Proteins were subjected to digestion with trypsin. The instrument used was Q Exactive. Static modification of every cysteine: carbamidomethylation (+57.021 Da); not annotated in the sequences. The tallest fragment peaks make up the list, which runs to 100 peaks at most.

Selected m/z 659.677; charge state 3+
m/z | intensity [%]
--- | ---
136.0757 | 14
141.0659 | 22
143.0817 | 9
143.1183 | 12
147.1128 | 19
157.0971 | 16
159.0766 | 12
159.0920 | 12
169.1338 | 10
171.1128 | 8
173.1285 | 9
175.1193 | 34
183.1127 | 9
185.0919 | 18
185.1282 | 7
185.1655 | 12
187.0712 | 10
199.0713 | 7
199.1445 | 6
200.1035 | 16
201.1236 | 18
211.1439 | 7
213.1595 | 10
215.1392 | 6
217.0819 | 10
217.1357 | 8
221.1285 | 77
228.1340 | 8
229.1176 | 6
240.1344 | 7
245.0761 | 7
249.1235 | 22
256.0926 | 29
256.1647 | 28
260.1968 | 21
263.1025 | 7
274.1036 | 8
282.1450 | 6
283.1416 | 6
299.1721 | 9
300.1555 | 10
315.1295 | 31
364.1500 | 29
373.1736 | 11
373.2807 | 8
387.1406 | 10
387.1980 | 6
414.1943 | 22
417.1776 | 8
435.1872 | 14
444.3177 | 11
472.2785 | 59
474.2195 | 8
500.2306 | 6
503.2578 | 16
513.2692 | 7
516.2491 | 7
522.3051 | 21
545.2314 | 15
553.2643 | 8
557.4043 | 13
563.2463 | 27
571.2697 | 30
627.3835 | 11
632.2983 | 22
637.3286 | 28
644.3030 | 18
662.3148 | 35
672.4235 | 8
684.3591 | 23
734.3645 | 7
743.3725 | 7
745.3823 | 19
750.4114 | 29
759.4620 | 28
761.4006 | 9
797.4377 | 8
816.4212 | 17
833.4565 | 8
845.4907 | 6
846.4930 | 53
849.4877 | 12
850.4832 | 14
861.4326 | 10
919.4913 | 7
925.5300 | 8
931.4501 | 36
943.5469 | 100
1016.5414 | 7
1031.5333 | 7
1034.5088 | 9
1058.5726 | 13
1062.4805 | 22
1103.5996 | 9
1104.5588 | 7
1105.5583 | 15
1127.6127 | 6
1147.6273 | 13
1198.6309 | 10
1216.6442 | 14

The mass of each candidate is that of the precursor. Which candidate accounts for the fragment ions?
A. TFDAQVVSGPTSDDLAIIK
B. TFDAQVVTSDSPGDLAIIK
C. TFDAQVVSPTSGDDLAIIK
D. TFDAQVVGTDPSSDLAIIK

Candidate D: TFDAQVVGTDPSSDLAIIK. The b and y ion matches total 12 for A, 12 for B, 12 for C and 17 for D.

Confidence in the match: 0.99
Assignments:
147.11 y1+
221.13 a2+
249.12 b2+
256.09 int GTD-H2O
256.16 int VVG
260.20 y2+
274.10 int GTD
299.17 int AQV
300.16 int DLA
315.13 int DAQ
364.15 b3+
373.17 int VGTD
373.28 y3+
417.18 b4-H2O+
435.19 b4+
444.32 y4+
472.28 y9++
545.23 b5-H2O+
557.40 y5+
563.25 b5+
571.27 int PSSDLA
644.30 b6-H2O+
662.31 b6+
672.42 y6+
743.37 b7-H2O+
759.46 y7+
846.49 y8+
925.53 y9-H2O+
943.55 y9+
1058.57 y10+
1198.63 y12-H2O+
1216.64 y12+